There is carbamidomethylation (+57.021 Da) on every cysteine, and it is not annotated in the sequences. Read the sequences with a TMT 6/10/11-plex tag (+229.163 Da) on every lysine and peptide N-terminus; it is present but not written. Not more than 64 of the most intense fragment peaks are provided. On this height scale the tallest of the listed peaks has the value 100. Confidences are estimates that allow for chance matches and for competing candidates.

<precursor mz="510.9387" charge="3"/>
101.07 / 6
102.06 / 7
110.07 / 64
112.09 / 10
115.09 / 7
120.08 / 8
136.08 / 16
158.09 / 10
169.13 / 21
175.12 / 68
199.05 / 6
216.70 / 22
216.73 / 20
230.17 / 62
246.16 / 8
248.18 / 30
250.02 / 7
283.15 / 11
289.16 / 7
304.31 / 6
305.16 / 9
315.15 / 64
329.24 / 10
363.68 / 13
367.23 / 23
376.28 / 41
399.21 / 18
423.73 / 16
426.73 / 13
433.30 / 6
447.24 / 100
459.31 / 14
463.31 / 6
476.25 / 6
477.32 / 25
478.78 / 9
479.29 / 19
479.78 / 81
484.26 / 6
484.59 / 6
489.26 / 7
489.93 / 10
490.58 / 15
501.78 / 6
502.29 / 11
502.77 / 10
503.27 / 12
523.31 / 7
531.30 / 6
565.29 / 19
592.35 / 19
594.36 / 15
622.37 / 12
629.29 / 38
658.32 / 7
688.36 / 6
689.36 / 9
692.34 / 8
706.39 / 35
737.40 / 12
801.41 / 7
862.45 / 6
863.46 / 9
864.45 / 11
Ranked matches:
#1 HM[+15.9949]DPVNDTK (very strong, 99%)
Modified residues: oxidation on M2
Formula: C59[13C]8H109N15[15N]2O21S
Monoisotopic mass: 1529.7914 Da
Backbone bonds with an ion: 7 of 8
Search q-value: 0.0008
Species: Rattus norvegicus
Residues whose order the peaks leave open: M2-D3
Peak labels: [(376.28, "y1"), (477.32, "y2"), (592.35, "y3"), (706.39, "y4"), (367.23, "b1"), (629.29, "b3"), (315.15, "b3++"), (363.68, "b4++"), (459.31, "y2-H2O"), (689.36, "y4-NH3"), (565.29, "b3-CH4SO"), (110.07, "Imm-H"), (230.17, "whole tag")]

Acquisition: The sample was sourced from Rattus norvegicus. Sample conditions: material: adenohypophysis; multiplexed conditions: negative control and GnRH (gonadorelin) treated. Protein cleavage by trypsin. The instrument in this experiment was Q Exactive HF; ions were fragmented by HCD.